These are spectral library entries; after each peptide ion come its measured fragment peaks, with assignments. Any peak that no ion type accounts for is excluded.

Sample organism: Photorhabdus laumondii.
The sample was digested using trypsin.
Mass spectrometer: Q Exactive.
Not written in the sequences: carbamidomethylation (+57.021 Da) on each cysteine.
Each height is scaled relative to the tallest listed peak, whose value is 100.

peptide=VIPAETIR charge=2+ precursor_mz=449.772
Mz 343.696 Int 100 "y6 2+"
Mz 686.384 Int 73 "y6"
Mz 185.165 Int 66 "a2"
Mz 70.066 Int 55 "immonium P"
Mz 86.097 Int 44 "immonium L/I"
Mz 589.331 Int 33 "y5"
Mz 72.082 Int 26 "immonium V"
Mz 518.294 Int 22 "y4"
Mz 213.160 Int 15 "b2"
Mz 141.102 Int 14 "int(PA-CO)"
Mz 169.097 Int 14 "int(PA)"
Mz 175.119 Int 12 "y1"
Mz 389.254 Int 7 "y3"
Mz 298.140 Int 4 "int(PAE)"
Mz 334.690 Int 4 "y6-H2O 2+"
Mz 669.361 Int 3 "y6-NH3"
Mz 399.187 Int 3 "int(PAET)"
Mz 84.045 Int 1 "immonium E-H2O"
Mz 288.203 Int 1 "y2"
Mz 102.056 Int 1 "immonium E"
Probability: 99%

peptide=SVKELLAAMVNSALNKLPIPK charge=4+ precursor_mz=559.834
Mz 244.166 Int 100 "y2"
Mz 647.398 Int 36 "y12 2+"
Mz 557.330 Int 33 "b5"
Mz 597.865 Int 30 "y11 2+"
Mz 712.918 Int 24 "y13 2+"
Mz 812.487 Int 23 "b8"
Mz 741.448 Int 22 "b7"
Mz 454.303 Int 22 "y4"
Mz 670.415 Int 21 "b6"
Mz 748.936 Int 15 "y14 2+ isotope"
Mz 748.436 Int 15 "y14 2+"
Mz 226.155 Int 14 "y2-H2O"
Mz 371.229 Int 13 "b7 2+"
Mz 159.113 Int 13 "a2"
Mz 809.526 Int 12 "y7"
Mz 203.121 Int 12 "int(MV-CO)"
Mz 783.957 Int 11 "y15 2+"
Mz 922.609 Int 11 "y8"
Mz 484.314 Int 10 "int(KELL)"
Mz 175.090 Int 10 "int(AM-CO)"
Mz 540.845 Int 9 "y10 2+"
Mz 1194.710 Int 9 "y11"
Mz 203.085 Int 9 "int(AM)"
Mz 444.246 Int 8 "b4"
Mz 1080.671 Int 8 "y10"
Mz 327.201 Int 7 "b6-NH3 2+"
Mz 943.531 Int 7 "b9"
Mz 993.640 Int 7 "y9"
Mz 567.390 Int 6 "y5"
Mz 589.353 Int 6 "y11-NH3 2+"
Mz 840.499 Int 6 "y16 2+"
Mz 185.128 Int 5 "int(LA)"
Mz 273.119 Int 5 "int(NSA)"
Mz 202.082 Int 5 "int(NS)"
Mz 214.118 Int 5 "int(VN)"
Mz 157.134 Int 4 "int(LA-CO)"
Mz 231.116 Int 4 "int(MV)"
Mz 539.318 Int 4 "b5-H2O"
Mz 187.108 Int 4 "b2"
Mz 426.235 Int 4 "b4-H2O"
Mz 723.438 Int 3 "b7-H2O"
Mz 497.327 Int 3 "y9 2+"
Probability: 99%

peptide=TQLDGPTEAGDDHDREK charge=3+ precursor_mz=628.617
Mz 230.114 Int 100 "b2"
Mz 713.814 Int 85 "y13 2+"
Mz 827.869 Int 66 "y15 2+"
Mz 771.326 Int 52 "y14 2+"
Mz 685.304 Int 25 "y12 2+"
Mz 684.340 Int 24 "y5"
Mz 971.417 Int 22 "y8"
Mz 1042.458 Int 19 "y9"
Mz 818.866 Int 18 "y15-H2O 2+"
Mz 704.809 Int 15 "y13-H2O 2+"
Mz 762.821 Int 12 "y14-NH3 2+"
Mz 762.323 Int 11 "y14-H2O 2+"
Mz 432.258 Int 10 "y3"
Mz 799.371 Int 10 "y6"
Mz 212.103 Int 8 "b2-H2O"
Mz 202.119 Int 7 "a2"
Mz 1171.493 Int 7 "y10"
Mz 883.390 Int 7 "y16-NH3 2+"
Mz 343.200 Int 7 "b3"
Mz 521.731 Int 7 "y9 2+"
Mz 1272.543 Int 6 "y11"
Mz 676.300 Int 5 "y12-H2O 2+"
Mz 636.779 Int 4 "y11 2+"
Mz 586.253 Int 4 "y10 2+"
Mz 622.949 Int 3 "p-NH3 3+"
Mz 547.285 Int 3 "y4"
Mz 342.674 Int 3 "y5 2+"
Mz 147.113 Int 3 "y1"
Mz 213.087 Int 3 "b2-NH3"
Mz 571.240 Int 3 "int(PTEAGD)"
Probability: 99%